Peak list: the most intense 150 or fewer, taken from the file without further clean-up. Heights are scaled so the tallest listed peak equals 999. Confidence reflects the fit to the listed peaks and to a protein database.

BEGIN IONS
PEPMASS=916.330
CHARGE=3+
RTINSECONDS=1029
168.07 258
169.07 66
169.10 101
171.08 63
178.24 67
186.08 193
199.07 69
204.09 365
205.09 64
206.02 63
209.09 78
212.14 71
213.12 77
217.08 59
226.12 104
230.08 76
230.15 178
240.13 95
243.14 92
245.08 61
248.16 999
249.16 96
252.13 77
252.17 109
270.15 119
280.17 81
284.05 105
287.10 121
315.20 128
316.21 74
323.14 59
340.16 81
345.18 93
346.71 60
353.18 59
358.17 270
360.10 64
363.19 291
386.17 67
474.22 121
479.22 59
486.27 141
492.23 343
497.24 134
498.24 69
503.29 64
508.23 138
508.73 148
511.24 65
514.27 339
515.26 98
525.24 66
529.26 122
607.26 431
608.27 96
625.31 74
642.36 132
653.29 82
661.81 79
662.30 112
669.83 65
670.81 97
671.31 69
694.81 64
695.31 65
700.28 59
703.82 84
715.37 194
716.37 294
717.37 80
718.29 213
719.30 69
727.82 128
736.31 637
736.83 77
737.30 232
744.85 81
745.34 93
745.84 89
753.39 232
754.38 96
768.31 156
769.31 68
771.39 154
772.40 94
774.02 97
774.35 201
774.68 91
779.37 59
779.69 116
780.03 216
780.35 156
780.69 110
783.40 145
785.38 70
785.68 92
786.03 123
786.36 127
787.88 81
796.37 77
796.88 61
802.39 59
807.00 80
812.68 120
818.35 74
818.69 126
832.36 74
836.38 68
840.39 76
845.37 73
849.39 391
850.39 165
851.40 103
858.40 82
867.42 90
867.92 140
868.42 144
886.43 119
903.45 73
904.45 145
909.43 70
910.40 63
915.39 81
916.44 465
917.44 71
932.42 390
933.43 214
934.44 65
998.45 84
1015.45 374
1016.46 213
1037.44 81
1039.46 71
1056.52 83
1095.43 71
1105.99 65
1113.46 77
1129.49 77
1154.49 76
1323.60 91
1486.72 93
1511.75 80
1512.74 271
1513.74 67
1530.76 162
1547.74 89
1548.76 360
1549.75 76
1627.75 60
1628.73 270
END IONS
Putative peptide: KNDGVKES[Phospho]SES[Phospho]T[Phospho]NTT[Phospho]IEDEDTK (long shot); or KNDGVKESS[Phospho]ES[Phospho]T[Phospho]NTT[Phospho]IEDEDTK (long shot); or KNDGVKES[Phospho]SES[Phospho]T[Phospho]NT[Phospho]TIEDEDTK (long shot); or KNDGVKES[Phospho]S[Phospho]ES[Phospho]T[Phospho]NTTIEDEDTK (long shot)
The fragments leave the site open.
Peak assignments, assuming the first: 171.08 is b(3)-17^2, 226.12 is b(2)-17, 230.15 is y(2)-18, 243.14 is b(2), 248.16 is y(2), 249.16 is y(2) 13C, 287.10 is int NDG, 340.16 is b(3)-18, 345.18 is y(3)-18, 358.17 is b(3), 360.10 is int DED, 363.19 is y(3), 386.17 is int NDGV, 474.22 is y(4)-18, 486.27 is a(5), 492.23 is y(4), 497.24 is b(5)-17, 498.24 is b(5)-17 13C, 514.27 is b(5), 607.26 is y(5), 608.27 is y(5) 13C, 642.36 is b(6), 718.29 is y(6)-18, 719.30 is y(6)-18 13C, 736.31 is y(6), 737.30 is y(6) 13C, 753.39 is b(7)-18, 771.39 is b(7), 772.40 is b(7) 13C, 832.36 is y(7)-17, 849.39 is y(7), 850.39 is y(7) 13C, 932.42 is y(8)-98, 933.43 is y(8)-98 13C, 934.44 is y(8)-98 13C2, 1154.49 is b(10)

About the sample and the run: The sample comes from Mus musculus. Sample conditions: strain: C57; material: sensorimotor cortex homogenate; treatment: monomeric alpha-synuclein (control); time: 3 months post-injection; extract: phosphopeptide enrichment (PolyMAC). The protease here was trypsin. For these measurements the instrument was Orbitrap Fusion Lumos and fragmentation was done by HCD.